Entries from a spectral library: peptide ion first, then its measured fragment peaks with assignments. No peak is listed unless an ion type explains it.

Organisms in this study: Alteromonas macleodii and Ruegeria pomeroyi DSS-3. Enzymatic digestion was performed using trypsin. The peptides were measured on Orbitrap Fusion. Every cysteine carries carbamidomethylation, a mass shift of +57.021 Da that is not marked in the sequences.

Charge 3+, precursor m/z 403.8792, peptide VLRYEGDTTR
- 157.108 46 = y1-H2O+
- 158.092 130 = y1-NH3+
- 175.119 432 = y1+
- 185.165 162 = a2+
- 259.140 62 = y2-NH3+
- 270.192 100 = int LR
- 276.166 142 = y2+
- 369.259 52 = b3+
- 377.215 429 = y3+
- 490.231 83 = y8-H2O++
- 492.241 92 = y4+
- 499.238 348 = y8++
- 546.775 195 = y9-H2O++
- 549.263 214 = y5+
- 555.780 1000 = y9++
- 562.298 85 = int LRYE
- 678.309 82 = y6+
- 841.367 126 = y7+
Estimated probability: 99%

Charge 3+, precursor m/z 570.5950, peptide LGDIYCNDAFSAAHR
- 158.092 44 = y1-NH3+
- 159.076 46 = int SA
- 171.113 247 = b2+
- 175.119 421 = y1+
- 201.123 446 = int DI-CO
- 207.112 98 = int FS-CO
- 209.104 48 = int AH
- 229.118 83 = int DI
- 230.077 61 = int ND
- 235.107 61 = int FS
- 249.160 103 = int IY-CO
- 258.145 90 = a3+
- 271.145 56 = y5++
- 275.081 102 = int CN
- 277.157 58 = int IY
- 286.139 1000 = b3+
- 295.151 80 = y2-NH3+
- 296.106 52 = int YC-CO
- 301.115 52 = int NDA
- 312.178 210 = y2+
- 324.101 209 = int YC
- 366.187 46 = y3-NH3+
- 371.229 226 = a4+
- 383.215 308 = y3+
- 390.107 244 = int CND
- 399.224 69 = b4+
- 449.202 93 = int GDIY
- 454.253 356 = y4+
- 461.146 68 = int CNDA
- 524.262 57 = y5-NH3+
- 534.294 48 = a5+
- 541.284 933 = y5+
- 553.171 146 = int YCND
- 562.287 43 = b5+
- 566.237 68 = y10-NH3++
- 574.749 131 = y10++
- 656.281 114 = y11++
- 671.332 57 = y6-NH3+
- 688.353 741 = y6+
- 759.389 435 = y7+
- 874.416 260 = y8+
- 951.388 52 = b8+
- 971.434 74 = y9-NH3+
- 988.459 432 = y9+
- 1131.466 70 = y10-NH3+
- 1148.489 296 = y10+
- 1311.553 115 = y11+
Estimated probability: 99%

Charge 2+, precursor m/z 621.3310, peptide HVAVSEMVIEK
- 209.140 1000 = a2+
- 237.135 529 = b2+
- 258.144 185 = y2-H2O+
- 276.155 140 = y2+
- 290.160 179 = b3-H2O+
- 308.171 86 = b3+
- 348.121 95 = int SEM
- 389.239 180 = y3+
- 407.240 68 = b4+
- 447.188 102 = int VSEM
- 488.307 63 = y4+
- 623.314 131 = b6+
- 754.354 199 = b7+
- 835.425 101 = y7+
- 1005.525 331 = y9+
Estimated probability: 99%

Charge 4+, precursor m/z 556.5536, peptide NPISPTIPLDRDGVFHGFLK
- 195.075 165 = b2-NH3+
- 201.123 127 = y5+++
- 212.103 113 = b2+
- 260.197 120 = y2+
- 268.129 137 = int SPT-H2O
- 286.140 112 = int SPT
- 307.176 97 = b3-H2O+
- 308.159 340 = b3-NH3+
- 325.187 213 = b3+
- 464.288 252 = y4+
- 500.937 269 = y13+++
- 588.325 97 = y10++
- 601.341 114 = y5+
- 702.373 106 = y12++
- 702.874 107 = y12++ isotope
- 742.400 204 = y13-NH3++
- 750.900 1000 = y13++
- 807.441 150 = y14++
- 857.972 128 = y15++
- 900.456 148 = b17-NH3++
Estimated probability: 99%

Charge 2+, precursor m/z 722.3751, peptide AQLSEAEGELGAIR
- 172.107 46 = a2+
- 173.128 24 = int LS-CO
- 175.118 147 = y1+
- 183.076 327 = b2-NH3+
- 187.071 20 = int EG
- 199.071 35 = int SE-H2O
- 200.102 1000 = b2+
- 201.086 38 = int EA
- 201.123 68 = int LS
- 217.081 47 = int SE
- 242.149 36 = int QL
- 270.107 31 = int SEA-H2O
- 271.176 26 = y2-NH3+
- 288.118 60 = int SEA
- 288.203 48 = y2+
- 312.155 67 = int LSE-H2O
- 313.186 149 = b3+
- 330.166 27 = int LSE
- 359.239 28 = y3+
- 382.206 34 = b4-H2O+
- 383.191 39 = b4-NH3+
- 400.216 30 = b4+
- 401.205 31 = int LSEA
- 416.260 150 = y4+
- 511.250 23 = b5-H2O+
- 512.237 30 = b5-NH3+
- 529.344 171 = y5+
- 658.385 50 = y6+
- 677.848 26 = y13-H2O++
- 715.408 440 = y7+
- 844.451 325 = y8+
- 915.487 482 = y9+
- 1026.517 45 = y10-H2O+
- 1044.528 265 = y10+
- 1113.554 45 = y11-H2O+
- 1131.561 740 = y11+
- 1227.627 23 = y12-NH3+
- 1244.645 541 = y12+
Estimated probability: 99%

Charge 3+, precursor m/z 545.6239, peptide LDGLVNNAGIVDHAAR
- 158.092 113 = y1-NH3+
- 171.113 139 = int GL
- 175.119 345 = y1+
- 186.087 80 = int NA
- 201.123 424 = a2+
- 214.119 196 = int VN
- 229.093 250 = int NN
- 229.118 499 = b2+
- 243.108 70 = int NAG
- 246.156 212 = y2+
- 258.145 131 = a3+
- 270.181 70 = int GLV
- 286.139 1000 = b3+
- 300.130 139 = int NNA
- 317.193 174 = y3+
- 328.159 114 = int VNN
- 334.677 84 = y6++
- 357.152 93 = int NNAG
- 385.208 78 = int DGLV
- 419.730 99 = y8++
- 454.252 845 = y4+
- 512.269 99 = y10++
- 560.774 120 = y11-NH3++
- 569.283 601 = y5+
- 618.826 142 = y12++
- 668.346 763 = y6+
- 781.430 204 = y7+
- 838.451 965 = y8+
- 909.488 410 = y9+
- 1023.532 249 = y10+
- 1120.543 75 = y11-NH3+
- 1137.576 274 = y11+
Estimated probability: 99%